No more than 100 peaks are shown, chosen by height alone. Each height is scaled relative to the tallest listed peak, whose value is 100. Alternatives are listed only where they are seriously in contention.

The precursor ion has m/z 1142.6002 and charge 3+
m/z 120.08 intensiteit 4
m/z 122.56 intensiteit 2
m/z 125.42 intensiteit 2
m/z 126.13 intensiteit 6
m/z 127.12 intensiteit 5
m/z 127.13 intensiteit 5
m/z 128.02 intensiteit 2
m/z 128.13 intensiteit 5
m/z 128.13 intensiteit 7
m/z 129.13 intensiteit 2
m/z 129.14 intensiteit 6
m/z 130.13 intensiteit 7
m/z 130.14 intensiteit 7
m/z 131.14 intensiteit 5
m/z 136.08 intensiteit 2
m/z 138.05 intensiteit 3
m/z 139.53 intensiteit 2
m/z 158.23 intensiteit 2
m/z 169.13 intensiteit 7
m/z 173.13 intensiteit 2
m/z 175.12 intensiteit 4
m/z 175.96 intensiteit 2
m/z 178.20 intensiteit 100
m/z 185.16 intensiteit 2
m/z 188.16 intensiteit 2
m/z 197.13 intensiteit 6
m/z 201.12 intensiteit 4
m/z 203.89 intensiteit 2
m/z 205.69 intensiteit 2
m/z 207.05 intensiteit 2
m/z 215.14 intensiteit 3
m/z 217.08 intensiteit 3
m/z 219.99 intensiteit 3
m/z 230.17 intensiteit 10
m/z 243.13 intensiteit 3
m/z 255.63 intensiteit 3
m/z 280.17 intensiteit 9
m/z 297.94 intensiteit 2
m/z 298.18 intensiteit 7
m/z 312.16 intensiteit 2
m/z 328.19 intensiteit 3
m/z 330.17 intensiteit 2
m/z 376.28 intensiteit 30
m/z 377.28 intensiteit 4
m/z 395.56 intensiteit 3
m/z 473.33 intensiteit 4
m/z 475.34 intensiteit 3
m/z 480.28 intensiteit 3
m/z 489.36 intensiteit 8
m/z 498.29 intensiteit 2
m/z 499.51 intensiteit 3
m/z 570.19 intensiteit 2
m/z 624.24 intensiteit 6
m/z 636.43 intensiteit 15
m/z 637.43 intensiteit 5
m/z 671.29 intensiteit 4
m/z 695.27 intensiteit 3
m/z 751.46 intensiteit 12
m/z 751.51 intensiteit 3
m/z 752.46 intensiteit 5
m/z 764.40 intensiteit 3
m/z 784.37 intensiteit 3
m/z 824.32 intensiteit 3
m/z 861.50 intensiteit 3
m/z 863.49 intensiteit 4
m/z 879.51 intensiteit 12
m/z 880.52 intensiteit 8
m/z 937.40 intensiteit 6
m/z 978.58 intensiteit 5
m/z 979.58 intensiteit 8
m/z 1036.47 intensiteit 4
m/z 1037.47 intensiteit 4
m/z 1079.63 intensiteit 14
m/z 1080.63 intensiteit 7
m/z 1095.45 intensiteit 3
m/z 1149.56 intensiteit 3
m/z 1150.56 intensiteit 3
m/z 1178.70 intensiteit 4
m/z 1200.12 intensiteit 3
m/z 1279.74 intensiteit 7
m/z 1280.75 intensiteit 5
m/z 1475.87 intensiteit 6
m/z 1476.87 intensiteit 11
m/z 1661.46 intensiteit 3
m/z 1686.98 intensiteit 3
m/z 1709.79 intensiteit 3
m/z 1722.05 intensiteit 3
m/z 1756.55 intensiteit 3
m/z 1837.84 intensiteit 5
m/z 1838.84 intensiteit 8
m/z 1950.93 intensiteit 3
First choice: LESEETIVLEAHDAQGDIPVTVTVQDFLK[TMT6plex]
Reliability: 90%
Modified residues: a TMT 6/10/11-plex tag on K29
Formula: C149[13C]4H246N35[15N]O52
Calculated monoisotopic mass: 3424.7816 Da
Explained intensity: 51%
Backbone bonds with an ion: 13 of 28
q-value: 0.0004
Protein match: Complement C3 (C3, P01027)
Location: 38-66
Protein's organism: Mus musculus
Neutral mass: 3424.779 Da
Identified fragments:
imm(F) 120.08
reporter ion 126.13
reporter ion 127.12
reporter ion 127.13
reporter ion 128.13
reporter ion 128.13
reporter ion 129.13
reporter ion 129.14
reporter ion 130.13
reporter ion 130.14
reporter ion 131.14
a2 215.14
whole tag 230.17
b2 243.13
int(PVT-H2O) 280.17
int(PVT) 298.18
b3-H2O 312.16
b3 330.17
y1 376.28
y1 isotope 377.28
y2 489.36
int(PVTVT) 498.29
y3 636.43
y3 isotope 637.43
b6-H2O 671.29
y4 751.46
y4 isotope 752.46
b7-H2O 784.37
y5-H2O 861.50
y5 879.51
y5 isotope 880.52
y6 978.58
y7 1079.63
y7 isotope 1080.63
y8 1178.70
y9 1279.74
y9 isotope 1280.75
y11 1475.87
b17 1837.84
b17 isotope 1838.84
b18 1950.93

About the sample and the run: The analysed material came from Mus musculus. The peptides come from proteins digested with trypsin. Run on Orbitrap Fusion Lumos, fragmented with HCD.